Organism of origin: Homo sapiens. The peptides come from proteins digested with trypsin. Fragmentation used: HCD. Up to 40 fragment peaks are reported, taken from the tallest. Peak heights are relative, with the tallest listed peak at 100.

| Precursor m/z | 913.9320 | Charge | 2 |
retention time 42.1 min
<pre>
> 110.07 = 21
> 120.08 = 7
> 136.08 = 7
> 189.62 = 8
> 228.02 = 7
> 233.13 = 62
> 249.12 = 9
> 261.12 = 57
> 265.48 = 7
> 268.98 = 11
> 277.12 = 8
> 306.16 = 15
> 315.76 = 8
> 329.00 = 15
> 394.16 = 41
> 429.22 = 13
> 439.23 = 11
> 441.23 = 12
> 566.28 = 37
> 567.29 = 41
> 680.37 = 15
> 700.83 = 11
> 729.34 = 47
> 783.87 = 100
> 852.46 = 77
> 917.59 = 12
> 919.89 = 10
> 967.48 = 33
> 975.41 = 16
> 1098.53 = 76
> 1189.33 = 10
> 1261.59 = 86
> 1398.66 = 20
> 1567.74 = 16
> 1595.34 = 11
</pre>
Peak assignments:
110.07 immonium H
136.08 immonium Y
233.13 a2
261.12 b2
306.16 internal-PAH
429.22 b4
439.23 y3
566.28 b5
567.29 y4
680.37 y5
729.34 b6
783.87 y13^2
852.46 y7
967.48 y8
975.41 b8
1098.53 y9
1261.59 y10
1398.66 y11
Best hit: PYPAHYMDTAIQTYR
Estimated confidence: high
Molecular formula: C83H119N21O24S
Calculated mass: 1825.8458 Da
Precursor error: +2.0 ppm
Matched intensity: 78%
Bonds covered: 9 of 14
Precursor neutral mass: 1825.849 Da